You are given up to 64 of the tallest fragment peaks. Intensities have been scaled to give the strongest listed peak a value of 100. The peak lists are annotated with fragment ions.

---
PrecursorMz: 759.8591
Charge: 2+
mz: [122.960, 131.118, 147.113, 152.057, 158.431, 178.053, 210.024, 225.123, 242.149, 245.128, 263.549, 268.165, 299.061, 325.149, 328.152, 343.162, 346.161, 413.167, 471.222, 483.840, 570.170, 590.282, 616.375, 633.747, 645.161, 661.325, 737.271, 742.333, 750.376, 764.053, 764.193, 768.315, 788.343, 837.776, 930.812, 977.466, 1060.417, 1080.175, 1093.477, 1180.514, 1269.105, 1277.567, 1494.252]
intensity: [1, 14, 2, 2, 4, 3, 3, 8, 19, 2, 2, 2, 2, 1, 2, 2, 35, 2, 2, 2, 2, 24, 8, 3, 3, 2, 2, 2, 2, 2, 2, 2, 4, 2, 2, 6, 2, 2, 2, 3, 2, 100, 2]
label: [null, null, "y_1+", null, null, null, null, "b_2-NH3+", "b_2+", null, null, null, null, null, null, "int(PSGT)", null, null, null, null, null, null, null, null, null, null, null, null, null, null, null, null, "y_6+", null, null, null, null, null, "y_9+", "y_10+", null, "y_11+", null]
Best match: IQPSGTFYDYEAK 90%
Modified residues: none | Calculated monoisotopic mass: 1517.7038 Da | Matched intensity: 49% | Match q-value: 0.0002 | Protein: D-alanine--D-alanine ligase B (ddlB, Q8X9Y6) | Position in protein: 203-215 | Taxon: Escherichia coli | Measured neutral mass: 1517.704 Da | Order taken from the database: I1-Q2, G5-F7, Y8-A12

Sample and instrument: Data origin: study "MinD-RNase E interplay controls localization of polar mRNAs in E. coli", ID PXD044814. The biological material was derived from Escherichia coli. Minicells purified and lysed; anti-GFP pull-down of MS2-GFP-bound mRNA-protein complexes; on-bead trypsin digestion, C18 stage tips; nano-UPLC (Easy-nLC1000) 240-min gradient on Q Exactive Plus, HCD; MaxQuant/Perseus analysis. Recorded for this sample: strain: chi1488 (minicell-producing); material: minicells (cell poles); extract: anti-GFP pull-down of MS2-GFP-bound RNA, on-bead tryptic digest. Digestion: trypsin. The experiment used Q Exactive Plus as its mass spectrometer. The software merged each recognised isotope cluster into one peak at charge 1.